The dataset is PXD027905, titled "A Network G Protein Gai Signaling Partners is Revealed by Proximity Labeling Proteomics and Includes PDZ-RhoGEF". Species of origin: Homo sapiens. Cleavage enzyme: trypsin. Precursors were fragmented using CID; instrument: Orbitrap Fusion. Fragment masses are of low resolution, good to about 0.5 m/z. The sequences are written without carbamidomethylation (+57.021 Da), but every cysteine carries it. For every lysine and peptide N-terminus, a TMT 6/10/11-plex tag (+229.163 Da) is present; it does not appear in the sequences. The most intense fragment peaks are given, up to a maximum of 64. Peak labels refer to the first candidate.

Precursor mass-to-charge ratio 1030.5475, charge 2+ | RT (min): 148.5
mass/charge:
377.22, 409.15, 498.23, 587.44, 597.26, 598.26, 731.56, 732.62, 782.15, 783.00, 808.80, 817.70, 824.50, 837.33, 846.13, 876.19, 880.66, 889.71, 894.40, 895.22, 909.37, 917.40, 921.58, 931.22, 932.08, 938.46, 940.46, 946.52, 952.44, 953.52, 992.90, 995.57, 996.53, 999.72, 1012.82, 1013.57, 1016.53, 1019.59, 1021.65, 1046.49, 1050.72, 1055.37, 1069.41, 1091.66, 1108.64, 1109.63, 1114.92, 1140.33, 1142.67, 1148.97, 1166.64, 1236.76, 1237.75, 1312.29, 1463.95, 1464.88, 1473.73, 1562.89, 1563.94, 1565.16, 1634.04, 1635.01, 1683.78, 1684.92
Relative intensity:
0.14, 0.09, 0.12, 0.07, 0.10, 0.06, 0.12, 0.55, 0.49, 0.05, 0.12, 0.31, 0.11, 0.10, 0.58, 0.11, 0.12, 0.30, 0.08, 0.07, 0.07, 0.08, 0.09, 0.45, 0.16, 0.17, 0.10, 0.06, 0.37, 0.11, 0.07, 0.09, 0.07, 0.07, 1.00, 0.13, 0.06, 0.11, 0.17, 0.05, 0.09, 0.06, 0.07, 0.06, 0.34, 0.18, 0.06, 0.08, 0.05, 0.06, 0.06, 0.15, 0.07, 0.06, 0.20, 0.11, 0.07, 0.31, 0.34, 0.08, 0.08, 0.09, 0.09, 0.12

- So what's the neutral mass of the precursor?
  (m/z − 1.00728) × 2 = 2059.080 Da.

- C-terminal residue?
  Y (tyrosine).

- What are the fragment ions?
  498.23: y5 | 597.26: y6 +V | 824.50: y8 +NI | 952.44: y9 +Q | 1166.64: y11 +TI | 1473.73: y14 +GSY | 1683.78: y16 +PL | 377.22: b1 +F | 587.44: b3 +PL | 731.56: b5 +GS | 894.40: b6 +Y | 995.57: b7 +T | 1108.64: b8 +I | 1236.76: b9 +Q | 1463.95: b11 +NI | 1562.89: b12 +V | 1634.04: b13 +A | 409.15: y4-H2O | 1091.66: b8-NH3 | 1021.65: parent-H2O++ | 953.52: y9 M+1 | 1109.63: b8 M+1 | 1237.75: b9 M+1 | 1464.88: b11 M+1 | 1563.94: b12 M+1 | 1635.01: b13 M+1

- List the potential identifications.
  FPLGSYTIQNIVAGSTY (confidence 0.99)

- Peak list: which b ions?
  b1, b3, b5, b6, b7, b8, b9, b11, b12 and b13.